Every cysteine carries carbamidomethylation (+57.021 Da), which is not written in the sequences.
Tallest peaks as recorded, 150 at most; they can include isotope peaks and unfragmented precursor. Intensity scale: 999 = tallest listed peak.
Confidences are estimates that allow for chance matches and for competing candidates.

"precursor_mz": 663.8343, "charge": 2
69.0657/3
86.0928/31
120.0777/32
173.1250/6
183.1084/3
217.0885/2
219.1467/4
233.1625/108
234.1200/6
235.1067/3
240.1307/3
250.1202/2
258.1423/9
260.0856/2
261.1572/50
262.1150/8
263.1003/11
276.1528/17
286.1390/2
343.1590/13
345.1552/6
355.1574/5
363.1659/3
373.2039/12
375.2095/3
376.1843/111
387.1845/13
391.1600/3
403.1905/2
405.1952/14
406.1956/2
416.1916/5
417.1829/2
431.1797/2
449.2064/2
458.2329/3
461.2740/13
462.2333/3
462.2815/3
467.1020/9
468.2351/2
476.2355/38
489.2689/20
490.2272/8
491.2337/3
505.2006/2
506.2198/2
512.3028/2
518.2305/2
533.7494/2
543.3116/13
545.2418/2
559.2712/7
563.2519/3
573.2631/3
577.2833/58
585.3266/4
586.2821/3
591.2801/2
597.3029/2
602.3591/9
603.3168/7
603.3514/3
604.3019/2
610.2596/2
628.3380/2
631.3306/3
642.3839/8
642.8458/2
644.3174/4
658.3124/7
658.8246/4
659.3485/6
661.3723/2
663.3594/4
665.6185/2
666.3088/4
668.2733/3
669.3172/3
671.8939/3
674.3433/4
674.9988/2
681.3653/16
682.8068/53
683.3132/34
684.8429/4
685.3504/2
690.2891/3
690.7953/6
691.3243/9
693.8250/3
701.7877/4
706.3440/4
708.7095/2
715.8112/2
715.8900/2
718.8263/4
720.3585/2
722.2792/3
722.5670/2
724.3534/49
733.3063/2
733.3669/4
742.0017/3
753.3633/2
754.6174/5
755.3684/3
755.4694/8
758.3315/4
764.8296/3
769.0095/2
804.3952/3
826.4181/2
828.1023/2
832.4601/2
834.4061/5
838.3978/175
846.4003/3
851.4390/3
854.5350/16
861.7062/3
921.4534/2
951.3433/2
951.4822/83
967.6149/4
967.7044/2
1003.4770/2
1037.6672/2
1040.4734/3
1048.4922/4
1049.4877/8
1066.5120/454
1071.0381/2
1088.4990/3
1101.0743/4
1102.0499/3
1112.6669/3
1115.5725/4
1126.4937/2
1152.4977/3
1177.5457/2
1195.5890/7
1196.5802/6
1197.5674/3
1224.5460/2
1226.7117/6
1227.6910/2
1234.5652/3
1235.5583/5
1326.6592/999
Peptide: IFDINFTAEEK
P(correct): 99%
Alternative assignments: n/a
Modifications: none
Molecular formula: C61H91N13O20
Calculated monoisotopic mass: 1325.6503 Da
Share of listed intensity explained: 80%
Backbone bonds with an ion: 8 of 10
Protein match: Malate dehydrogenase (CPM_0403, A0A1N5T270)
Location: 288-298
Residues whose order the peaks leave open: I1-F2, E10-K11
Peak annotations:
mz,ion
1326.66,precursor
1066.51,y9
838.40,y7
376.18,b3
233.16,a2
951.48,y8
577.28,y5
261.16,b2
724.35,y6
476.24,y4
489.27,b4
276.15,y2
405.20,y3
461.27,a4
387.18,y3-H2O
343.16,internal DIN
258.14,y2-H2O
1049.49,y9-NH3
490.23,internal FDIN
603.32,b5
559.27,y5-H2O
345.16,internal NFT-H2O
834.41,b7-NH3
733.37,b6-NH3
706.34,y6-H2O
1048.49,y9-H2O
586.28,b5-NH3
851.44,b7
462.28,a4 isotope
491.23,internal FDIN isotope
458.23,y4-H2O
363.17,internal NFT
431.18,internal TAEE
533.75,y9^2+
406.20,y3 isotope
449.21,internal FTAE

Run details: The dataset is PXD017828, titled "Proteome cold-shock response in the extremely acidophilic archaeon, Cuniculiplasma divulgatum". Derived from Cuniculiplasma divulgatum. The sample: strain: S5 (JCM 30642T); material: cells; medium: modified DSMZ medium 88. Digest: trypsin.